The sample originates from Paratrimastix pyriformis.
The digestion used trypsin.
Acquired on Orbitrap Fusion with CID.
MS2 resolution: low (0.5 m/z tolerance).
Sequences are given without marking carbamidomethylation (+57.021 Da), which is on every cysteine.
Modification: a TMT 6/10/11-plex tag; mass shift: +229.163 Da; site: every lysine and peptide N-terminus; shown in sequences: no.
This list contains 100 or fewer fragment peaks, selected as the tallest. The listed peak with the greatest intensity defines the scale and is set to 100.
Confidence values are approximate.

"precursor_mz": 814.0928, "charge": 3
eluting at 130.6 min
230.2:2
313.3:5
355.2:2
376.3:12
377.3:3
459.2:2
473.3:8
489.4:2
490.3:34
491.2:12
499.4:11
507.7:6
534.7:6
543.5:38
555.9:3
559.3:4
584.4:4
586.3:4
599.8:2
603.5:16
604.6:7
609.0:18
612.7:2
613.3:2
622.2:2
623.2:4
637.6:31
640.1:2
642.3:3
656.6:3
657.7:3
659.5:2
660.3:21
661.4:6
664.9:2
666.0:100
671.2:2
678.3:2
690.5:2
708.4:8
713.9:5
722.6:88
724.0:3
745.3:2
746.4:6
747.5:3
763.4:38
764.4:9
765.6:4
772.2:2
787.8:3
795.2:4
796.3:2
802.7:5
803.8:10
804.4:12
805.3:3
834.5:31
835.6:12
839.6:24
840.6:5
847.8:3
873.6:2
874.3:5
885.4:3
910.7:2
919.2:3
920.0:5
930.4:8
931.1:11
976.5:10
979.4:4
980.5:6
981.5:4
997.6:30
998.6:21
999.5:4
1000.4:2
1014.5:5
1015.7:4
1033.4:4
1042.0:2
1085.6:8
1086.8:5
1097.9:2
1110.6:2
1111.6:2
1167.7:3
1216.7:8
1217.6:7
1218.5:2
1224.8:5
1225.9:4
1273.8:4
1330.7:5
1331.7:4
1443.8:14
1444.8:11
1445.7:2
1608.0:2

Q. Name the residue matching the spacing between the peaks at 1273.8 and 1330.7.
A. gap=56.9; residue=glycine (G); residue mass=57.0

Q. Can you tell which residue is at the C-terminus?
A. Lysine, i.e. K.

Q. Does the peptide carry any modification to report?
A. No, nothing to report.

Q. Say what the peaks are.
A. 376.3 y1 +K; 490.3 y2 +N; 603.5 y3 +L; 763.4 y4 +C; 834.5 y5 +A; 997.6 y6 +Y; 499.4 y6 2+; 1110.6 y7 +I; 555.9 y7 2+; 1167.7 y8 +G; 584.4 y8 2+; 1224.8 y9 +G; 678.3 y10 2+ +M; 660.3 b4; 1014.5 b7 +PQE; 1085.6 b8 +A; 543.5 b8 2+; 1216.7 b9 +M; 609.0 b9 2+; 1273.8 b10 +G; 637.6 b10 2+; 1330.7 b11 +G; 666.0 b11 2+; 1443.8 b12 +I; 722.6 b12 2+; 804.4 b13 2+ +Y; 839.6 b14 2+ +A; 473.3 y2-NH3; 746.4 y4-NH3; 980.5 y6-NH3; 599.8 b9-H2O 2+; 377.3 y1 iso1; 491.2 y2 iso1; 604.6 y3 iso1; 661.4 b4 iso1; 747.5 y4-NH3 iso1; 764.4 y4 iso1; 835.6 y5 iso1; 981.5 y6-NH3 iso1; 998.6 y6 iso1; 1086.8 b8 iso1; 1111.6 y7 iso1; 1217.6 b9 iso1; 1225.9 y9 iso1; 1331.7 b11 iso1; 1444.8 b12 iso1

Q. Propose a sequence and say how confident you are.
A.
* DITTPQEAMGGIYACLNK [99%]

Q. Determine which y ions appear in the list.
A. y1, y2, y3, y4, y5, y6, y7, y8, y9 and y10.

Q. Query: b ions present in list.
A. b4, b7, b8, b9, b10, b11, b12, b13 and b14.